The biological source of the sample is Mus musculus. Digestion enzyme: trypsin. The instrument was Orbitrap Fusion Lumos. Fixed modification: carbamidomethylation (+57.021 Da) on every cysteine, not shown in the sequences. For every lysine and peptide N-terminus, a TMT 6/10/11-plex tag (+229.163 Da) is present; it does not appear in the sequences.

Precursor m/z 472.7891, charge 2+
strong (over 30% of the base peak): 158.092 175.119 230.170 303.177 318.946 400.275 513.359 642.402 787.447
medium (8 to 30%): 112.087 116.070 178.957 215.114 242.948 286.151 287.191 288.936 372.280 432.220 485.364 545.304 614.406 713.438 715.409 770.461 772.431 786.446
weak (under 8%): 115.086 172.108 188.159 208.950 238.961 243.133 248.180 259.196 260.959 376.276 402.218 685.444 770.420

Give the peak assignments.
175.119 is y1, 303.177 is y3, 432.220 is y4, 545.304 is y5, 287.191 is b1, 400.275 is b2, 513.359 is b3, 642.402 is b4, 713.438 is b5, 770.461 is b6, 158.092 is y1-NH3, 215.114 is y2-NH3, 286.151 is y3-NH3, 259.196 is a1, 372.280 is a2, 485.364 is a3, 614.406 is a4, 685.444 is a5, 243.133 is int. LE, 112.087 is imm. R-NH3, 230.170 is cleaved tag

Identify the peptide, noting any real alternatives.
#1 GLLEAGR	95%

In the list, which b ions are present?
b1, b2, b3, b4, b5 and b6.

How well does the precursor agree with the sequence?
Calculated m/z: 472.7900; error: -1.8 ppm.